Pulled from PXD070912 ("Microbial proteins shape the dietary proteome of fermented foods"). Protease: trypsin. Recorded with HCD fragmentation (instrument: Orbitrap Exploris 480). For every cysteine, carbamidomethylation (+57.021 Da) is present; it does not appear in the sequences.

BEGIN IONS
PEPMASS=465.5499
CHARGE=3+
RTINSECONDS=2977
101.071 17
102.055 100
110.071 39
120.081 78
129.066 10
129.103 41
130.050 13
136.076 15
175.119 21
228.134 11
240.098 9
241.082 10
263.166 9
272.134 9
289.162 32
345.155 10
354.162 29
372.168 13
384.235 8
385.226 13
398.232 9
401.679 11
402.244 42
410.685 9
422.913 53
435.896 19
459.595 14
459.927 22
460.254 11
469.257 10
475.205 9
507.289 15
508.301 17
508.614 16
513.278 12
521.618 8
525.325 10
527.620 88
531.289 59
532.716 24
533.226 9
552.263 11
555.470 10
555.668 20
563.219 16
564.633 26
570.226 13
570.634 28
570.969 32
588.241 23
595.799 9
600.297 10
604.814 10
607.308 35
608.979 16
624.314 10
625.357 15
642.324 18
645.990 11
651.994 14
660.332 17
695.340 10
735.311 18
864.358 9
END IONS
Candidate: SFHSEFEEINR
Reliability: 99%
Formula: C61H87N17O21; Precursor error: +1.2 ppm; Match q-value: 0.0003; Neutral mass: 1393.628 Da; Specificity: one end was not made by the enzyme; Residues the ladder does not order: S1-H3, S4-E5
Interpreted peaks: 175.119 is y1+; 289.162 is y2+; 402.244 is y3+; 531.289 is y4+; 660.332 is y5+; 372.168 is b3+; 588.241 is b5+; 735.311 is b6+; 864.358 is b7+; 272.134 is y2-NH3+; 384.235 is y3-H2O+; 513.278 is y4-H2O+; 642.324 is y5-H2O+; 570.226 is b5-H2O+; 102.055 is imm. E; 110.071 is imm. H; 120.081 is imm. F